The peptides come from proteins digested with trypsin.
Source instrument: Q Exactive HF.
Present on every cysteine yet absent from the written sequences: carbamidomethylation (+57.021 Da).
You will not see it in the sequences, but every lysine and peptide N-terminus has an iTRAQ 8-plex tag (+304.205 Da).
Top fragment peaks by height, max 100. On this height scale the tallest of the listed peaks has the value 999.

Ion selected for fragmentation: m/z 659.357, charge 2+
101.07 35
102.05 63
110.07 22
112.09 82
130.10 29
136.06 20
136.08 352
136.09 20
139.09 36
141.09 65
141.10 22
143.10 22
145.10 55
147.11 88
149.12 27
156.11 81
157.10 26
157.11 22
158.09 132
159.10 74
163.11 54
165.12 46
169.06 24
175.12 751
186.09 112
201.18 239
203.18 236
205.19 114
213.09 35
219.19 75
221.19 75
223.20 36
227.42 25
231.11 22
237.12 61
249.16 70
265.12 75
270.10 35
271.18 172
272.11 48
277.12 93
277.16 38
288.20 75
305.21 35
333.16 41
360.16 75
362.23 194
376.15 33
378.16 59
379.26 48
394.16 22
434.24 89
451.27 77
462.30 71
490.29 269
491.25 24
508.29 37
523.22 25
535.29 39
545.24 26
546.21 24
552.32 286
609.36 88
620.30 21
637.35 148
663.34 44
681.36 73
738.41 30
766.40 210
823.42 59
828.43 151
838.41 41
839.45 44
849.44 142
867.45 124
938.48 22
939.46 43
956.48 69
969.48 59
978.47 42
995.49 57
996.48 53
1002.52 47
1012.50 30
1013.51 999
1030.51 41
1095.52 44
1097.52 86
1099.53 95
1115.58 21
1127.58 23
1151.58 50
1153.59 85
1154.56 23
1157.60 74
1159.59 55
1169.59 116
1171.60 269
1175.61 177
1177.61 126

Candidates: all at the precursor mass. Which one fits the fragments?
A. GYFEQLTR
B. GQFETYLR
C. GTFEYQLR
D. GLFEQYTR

Chosen: B (GQFETYLR). Series b and y, matched ions: 3 for A, 13 for B, 5 for C and 3 for D.

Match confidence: near certain
Interpreted peaks: 101.07 is Q immonium; 102.05 is E immonium; 112.09 is R-NH3 immonium; 136.08 is Y immonium; 157.11 is y1-H2O; 158.09 is y1-NH3; 175.12 is y1; 237.12 is TY-CO internal; 249.16 is YL-CO internal; 265.12 is TY internal; 271.18 is y2-NH3; 277.12 is FE internal; 277.16 is YL internal; 288.20 is y2; 305.21 is tag ion; 362.23 is b1; 376.15 is ETY-H2O internal; 394.16 is ETY internal; 434.24 is y3-NH3; 451.27 is y3; 462.30 is a2; 490.29 is b2; 535.29 is y4-NH3; 552.32 is y4; 609.36 is a3; 637.35 is b3; 663.34 is y5-H2O; 681.36 is y5; 738.41 is a4; 766.40 is b4; 828.43 is y6; 839.45 is a5; 849.44 is b5-H2O; 867.45 is b5; 938.48 is y7-H2O; 939.46 is y7-NH3; 956.48 is y7; 1002.52 is a6; 1012.50 is b6-H2O; 1013.51 is b6-NH3; 1030.51 is b6